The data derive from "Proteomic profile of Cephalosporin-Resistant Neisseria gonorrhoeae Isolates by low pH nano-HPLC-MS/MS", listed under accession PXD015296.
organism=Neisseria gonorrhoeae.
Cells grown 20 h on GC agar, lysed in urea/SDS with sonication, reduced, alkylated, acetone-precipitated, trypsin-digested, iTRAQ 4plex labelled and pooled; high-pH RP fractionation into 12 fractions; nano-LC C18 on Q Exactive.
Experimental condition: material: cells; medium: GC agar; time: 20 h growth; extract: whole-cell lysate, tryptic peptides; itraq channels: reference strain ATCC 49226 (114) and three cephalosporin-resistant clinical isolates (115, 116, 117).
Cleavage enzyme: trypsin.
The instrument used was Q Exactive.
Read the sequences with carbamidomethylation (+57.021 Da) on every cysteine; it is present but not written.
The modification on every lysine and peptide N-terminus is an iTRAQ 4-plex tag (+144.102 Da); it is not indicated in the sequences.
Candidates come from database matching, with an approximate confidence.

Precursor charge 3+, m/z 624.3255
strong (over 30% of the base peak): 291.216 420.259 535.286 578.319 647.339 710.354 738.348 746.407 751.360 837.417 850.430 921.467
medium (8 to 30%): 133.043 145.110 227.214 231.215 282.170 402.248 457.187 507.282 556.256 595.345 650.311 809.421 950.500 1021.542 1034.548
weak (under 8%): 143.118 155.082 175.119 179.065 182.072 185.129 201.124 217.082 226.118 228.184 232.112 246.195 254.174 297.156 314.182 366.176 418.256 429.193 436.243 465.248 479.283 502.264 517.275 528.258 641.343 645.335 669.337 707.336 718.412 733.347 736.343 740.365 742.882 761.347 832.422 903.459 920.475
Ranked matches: {"HPGAACVLAVTDDEK": 0.99}
Mods: only the fixed ones; Chemical formula: C74[13C]6H131N21[15N]2O26S; Precursor error: +2.6 ppm; Cleavages seen: 13 of 14; Protein match: GDP-mannose pyrophosphatase (nudF, A0A1D3H3Y7); Neutral mass: 1869.955 Da
Peak assignments: 133.04 (imm(C(cam))); 145.11 (whole tag); 155.08 (int(PG)); 185.13 (int(LA)); 201.12 (int(VT)); 217.08 (int(TD)); 226.12 (int(PGA)); 254.17 (a1+); 282.17 (b1+); 291.22 (y1+); 297.16 (int(PGAA)); 402.25 (y2-H2O+); 420.26 (y2+); 436.24 (b3+); 457.19 (int(PGAAC)); 479.28 (a4+); 502.26 (b9-H2O++); 507.28 (b4+); 517.28 (y3-H2O+); 535.29 (y3+); 556.26 (int(PGAACV)); 578.32 (b5+); 650.31 (y4+); 710.35 (a6+); 733.35 (y5-H2O+); 738.35 (b6+); 751.36 (y5+); 809.42 (a7+); 832.42 (y6-H2O+); 837.42 (b7+); 850.43 (y6+); 903.46 (y7-H2O+); 921.47 (y7+); 950.50 (b8+); 1021.54 (b9+); 1034.55 (y8+)